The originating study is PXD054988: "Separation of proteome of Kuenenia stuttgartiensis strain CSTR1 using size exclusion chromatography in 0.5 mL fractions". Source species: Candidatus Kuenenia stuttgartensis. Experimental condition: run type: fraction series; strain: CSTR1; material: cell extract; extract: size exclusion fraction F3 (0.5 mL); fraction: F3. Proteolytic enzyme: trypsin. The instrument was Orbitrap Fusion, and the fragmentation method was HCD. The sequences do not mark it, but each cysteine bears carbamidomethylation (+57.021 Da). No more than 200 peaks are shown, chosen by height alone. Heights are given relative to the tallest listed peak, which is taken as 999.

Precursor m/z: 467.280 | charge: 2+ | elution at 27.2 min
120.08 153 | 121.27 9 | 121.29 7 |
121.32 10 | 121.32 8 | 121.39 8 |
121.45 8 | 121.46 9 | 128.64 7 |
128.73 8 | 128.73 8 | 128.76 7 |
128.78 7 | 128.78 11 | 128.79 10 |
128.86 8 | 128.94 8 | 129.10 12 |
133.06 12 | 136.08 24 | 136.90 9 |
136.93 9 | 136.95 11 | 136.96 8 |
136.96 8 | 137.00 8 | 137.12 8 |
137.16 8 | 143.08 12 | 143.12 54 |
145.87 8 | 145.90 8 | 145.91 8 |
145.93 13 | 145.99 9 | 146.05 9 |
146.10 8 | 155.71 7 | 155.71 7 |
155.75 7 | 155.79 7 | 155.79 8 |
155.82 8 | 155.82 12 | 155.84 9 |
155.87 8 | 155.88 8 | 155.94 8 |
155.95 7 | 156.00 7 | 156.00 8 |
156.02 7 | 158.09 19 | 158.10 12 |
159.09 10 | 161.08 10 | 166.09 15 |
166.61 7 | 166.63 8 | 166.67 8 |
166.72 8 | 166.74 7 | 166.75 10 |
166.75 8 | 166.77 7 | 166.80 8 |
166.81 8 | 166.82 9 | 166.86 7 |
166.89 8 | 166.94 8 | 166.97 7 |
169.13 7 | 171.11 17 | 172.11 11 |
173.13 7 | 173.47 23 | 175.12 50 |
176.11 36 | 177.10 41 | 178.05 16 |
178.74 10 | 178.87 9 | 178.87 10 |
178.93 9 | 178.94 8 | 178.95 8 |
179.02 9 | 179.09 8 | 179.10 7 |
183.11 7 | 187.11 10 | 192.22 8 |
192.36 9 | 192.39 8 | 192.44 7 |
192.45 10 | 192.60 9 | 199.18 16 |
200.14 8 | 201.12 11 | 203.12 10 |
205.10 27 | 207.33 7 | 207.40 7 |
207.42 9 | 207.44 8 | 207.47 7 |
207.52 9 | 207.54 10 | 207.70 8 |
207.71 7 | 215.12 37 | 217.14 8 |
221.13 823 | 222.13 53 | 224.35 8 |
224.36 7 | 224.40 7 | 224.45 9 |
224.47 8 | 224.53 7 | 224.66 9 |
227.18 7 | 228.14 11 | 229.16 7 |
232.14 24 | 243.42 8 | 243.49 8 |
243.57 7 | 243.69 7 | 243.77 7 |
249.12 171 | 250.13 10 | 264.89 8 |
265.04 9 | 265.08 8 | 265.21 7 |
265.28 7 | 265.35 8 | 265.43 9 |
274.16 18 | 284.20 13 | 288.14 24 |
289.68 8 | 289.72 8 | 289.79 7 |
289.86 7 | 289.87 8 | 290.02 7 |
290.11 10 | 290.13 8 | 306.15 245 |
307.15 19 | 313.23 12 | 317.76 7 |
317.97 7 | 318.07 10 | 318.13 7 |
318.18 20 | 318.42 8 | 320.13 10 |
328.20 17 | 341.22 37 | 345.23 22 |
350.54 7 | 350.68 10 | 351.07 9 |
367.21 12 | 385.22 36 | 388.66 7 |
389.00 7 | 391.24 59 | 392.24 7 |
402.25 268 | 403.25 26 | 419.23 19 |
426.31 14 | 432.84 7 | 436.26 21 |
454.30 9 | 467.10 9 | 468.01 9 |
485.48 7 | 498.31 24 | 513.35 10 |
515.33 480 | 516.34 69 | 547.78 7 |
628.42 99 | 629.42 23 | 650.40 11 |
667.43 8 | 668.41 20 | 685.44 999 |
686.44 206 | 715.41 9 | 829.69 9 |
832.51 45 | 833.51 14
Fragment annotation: 685.44 y7; 221.13 a2; 515.33 y5; 402.25 y4; 306.15 b3; 686.44 y7 M+1; 249.12 b2; 120.08 immonium F; 628.42 y6; 516.34 y5 M+1; 391.24 a4; 143.12 internal GI-CO; 222.13 a2 M+1; 175.12 y1; 832.51 y8; 177.10 internal FG-CO; 341.22 internal GIIG; 215.12 y2-NH3; 385.22 y4-NH3; 205.10 internal FG; 403.25 y4 M+1; 288.14 b3-H2O; 498.31 y5-NH3; 232.14 y2; 629.42 y6 M+1; 345.23 y3; 668.41 y7-NH3; 318.18 internal FGI; 307.15 b3 M+1; 419.23 b4; 158.09 y1-NH3; 171.11 internal GI; 328.20 y3-NH3; 199.18 internal II-CO; 833.51 y8 M+1; 284.20 internal GII; 228.14 internal GLG; 250.13 b2 M+1; 392.24 a4 M+1; 227.18 internal II
Peptide matches:
1. TFGIIGLGR: 99%
Mods: none; Monoisotopic mass: 932.5444 Da; Intensity explained: 75%; Backbone bonds with an ion: 8 of 8; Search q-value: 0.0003; Source protein: D-3-phosphoglycerate dehydrogenase (serA, Q1PZY1); Residues: 150-158; Taxon: Kuenenia stuttgartiensis; Residues whose order the peaks leave open: none